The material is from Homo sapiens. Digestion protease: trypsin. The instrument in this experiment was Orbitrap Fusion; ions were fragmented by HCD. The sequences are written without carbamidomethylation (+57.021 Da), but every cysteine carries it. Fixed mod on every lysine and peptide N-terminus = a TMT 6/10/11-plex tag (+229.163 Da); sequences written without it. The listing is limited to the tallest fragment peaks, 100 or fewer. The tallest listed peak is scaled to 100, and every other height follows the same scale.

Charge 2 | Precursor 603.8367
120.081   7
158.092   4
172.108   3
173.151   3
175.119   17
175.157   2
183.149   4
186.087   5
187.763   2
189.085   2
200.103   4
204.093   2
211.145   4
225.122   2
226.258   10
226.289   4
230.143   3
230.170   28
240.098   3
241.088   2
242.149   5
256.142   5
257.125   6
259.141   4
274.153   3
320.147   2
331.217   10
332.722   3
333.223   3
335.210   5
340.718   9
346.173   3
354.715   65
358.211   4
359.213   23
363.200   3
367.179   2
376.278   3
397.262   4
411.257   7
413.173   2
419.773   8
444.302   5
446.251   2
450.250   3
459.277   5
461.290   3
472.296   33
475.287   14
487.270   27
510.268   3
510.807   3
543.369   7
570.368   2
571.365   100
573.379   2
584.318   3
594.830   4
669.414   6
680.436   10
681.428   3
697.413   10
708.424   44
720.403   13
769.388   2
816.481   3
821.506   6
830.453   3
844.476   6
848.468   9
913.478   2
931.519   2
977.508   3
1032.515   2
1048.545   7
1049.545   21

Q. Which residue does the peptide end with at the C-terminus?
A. Arginine, written R.

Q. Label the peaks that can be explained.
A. 230.170 = intact tag, 487.270 = b2, 359.213 = b1, 175.119 = y1, 720.403 = y6, 697.413 = b4, 331.217 = a1, 848.468 = y7, 120.081 = imm. F, 844.476 = b5, 669.414 = a4, 459.277 = a2, 594.830 = prec-18^2+, 158.092 = y1-17, 259.141 = y2-17, 358.211 = internal PIF, 510.268 = y4, 363.200 = y3, 346.173 = y3-17, 816.481 = a5, 830.453 = y7-18, 584.318 = b3, 931.519 = b6

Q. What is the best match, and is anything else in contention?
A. EQPIFSTR, 99%